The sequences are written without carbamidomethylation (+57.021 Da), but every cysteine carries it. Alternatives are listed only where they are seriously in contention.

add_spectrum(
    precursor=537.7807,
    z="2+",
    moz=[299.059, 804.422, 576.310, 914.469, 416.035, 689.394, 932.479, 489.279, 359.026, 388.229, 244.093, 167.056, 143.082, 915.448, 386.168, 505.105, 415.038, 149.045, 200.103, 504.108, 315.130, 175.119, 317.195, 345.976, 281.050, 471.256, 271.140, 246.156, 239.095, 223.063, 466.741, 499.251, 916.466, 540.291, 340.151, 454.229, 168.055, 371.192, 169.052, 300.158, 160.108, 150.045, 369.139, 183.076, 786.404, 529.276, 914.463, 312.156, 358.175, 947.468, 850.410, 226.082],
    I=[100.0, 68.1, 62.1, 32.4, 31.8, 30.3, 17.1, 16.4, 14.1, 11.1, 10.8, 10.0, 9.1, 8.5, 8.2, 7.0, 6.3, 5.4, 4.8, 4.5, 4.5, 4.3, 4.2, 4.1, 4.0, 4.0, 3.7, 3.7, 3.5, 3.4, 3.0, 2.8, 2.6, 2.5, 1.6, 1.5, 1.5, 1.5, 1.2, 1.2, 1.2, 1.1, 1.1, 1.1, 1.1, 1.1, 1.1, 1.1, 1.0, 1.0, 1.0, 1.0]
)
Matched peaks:
b2: 143.08
y1: 175.12
internal-AQ: 200.10
internal-QD: 244.09
y2: 246.16
b3: 271.14
internal-AQD: 315.13
y3: 317.20
a4: 358.18
b4-NH3: 369.14
b4: 386.17
y4: 388.23
y9(2+): 466.74
a5: 471.26
y5: 489.28
b5: 499.25
y6: 576.31
y7: 689.39
y8-H2O: 786.40
y8: 804.42
y9-H2O: 914.47
y9-NH3: 915.45
y9: 932.48
Rank 1: AAQDLSTAAAR (prob. 99%)
Theoretical neutral mass: 1073.5465 Da
Precursor error: +0.3 ppm
Matched intensity: 59%
Bond coverage: 9 of 10
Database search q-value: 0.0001
From protein: N-terminal acetyltransferase B complex subunit MDM20 homolog (LOC113502879, A0A7E5WIA1)
Species: Trichoplusia ni
Residues the ladder does not order: none

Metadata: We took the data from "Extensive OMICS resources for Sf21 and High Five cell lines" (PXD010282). The study covers Spodoptera frugiperda and Trichoplusia ni. Recorded for this sample: strain: High Five; material: cells; extract: tryptic peptides, high pH reversed-phase prefractionated; method: MaxQuant Andromeda peak list, HCD FTMS. Digestion protease: trypsin. Peaks come from MaxQuant's processed lists, in which most multiply charged fragments are given as 1+.